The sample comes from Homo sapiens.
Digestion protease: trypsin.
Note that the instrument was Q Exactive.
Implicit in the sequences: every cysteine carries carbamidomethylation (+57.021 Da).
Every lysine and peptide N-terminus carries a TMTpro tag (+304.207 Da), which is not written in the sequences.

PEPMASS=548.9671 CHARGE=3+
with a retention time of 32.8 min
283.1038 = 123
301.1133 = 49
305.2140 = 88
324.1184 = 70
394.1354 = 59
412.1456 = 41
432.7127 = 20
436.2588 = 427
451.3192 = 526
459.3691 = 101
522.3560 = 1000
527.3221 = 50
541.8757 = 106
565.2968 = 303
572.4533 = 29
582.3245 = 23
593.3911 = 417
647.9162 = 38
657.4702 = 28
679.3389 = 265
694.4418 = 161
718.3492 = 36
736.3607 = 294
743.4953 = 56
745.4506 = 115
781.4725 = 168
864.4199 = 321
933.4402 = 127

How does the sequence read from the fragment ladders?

Taking the precursor at m/z 548.9671 with its charge of 3+, we get a neutral mass of 1643.879 Da.

y series, C-terminal residue first, counted from water plus a proton (19.018):
y1 451.3192: +432.3014 = K(+304.21)
y2 522.3560: +71.0368 = A
y3 593.3911: +71.0351 = A
y4 694.4418: +101.0507 = T
y5 781.4725: +87.0307 = S
From: last y ion; to: whole peptide (MH+); difference: 863.41 = an open gap

b ladder, read from the N-terminal end, beginning with a proton (1.007):
b1 436.2588: +435.2515 = M with the terminal +304.21
b2 565.2968: +129.0380 = E
b3 679.3389: +114.0421 = N
b4 736.3607: +57.0218 = G
b5 864.4199: +128.0592 = Q

The matched sequence, MENGQSTAAK, has a theoretical mass of 1643.880 Da.

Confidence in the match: 0.99
Interpreted peaks: y2 (522.3560), y1 (451.3192), b1 (436.2588), y3 (593.3911), b5 (864.4199), b2 (565.2968), b4 (736.3607), b3 (679.3389), y5 (781.4725), y4 (694.4418), b6-H2O (933.4402), int(ENG-H2O) (283.1038), tag ion (305.2140), int(ENG) (301.1133), b4-H2O (718.3492)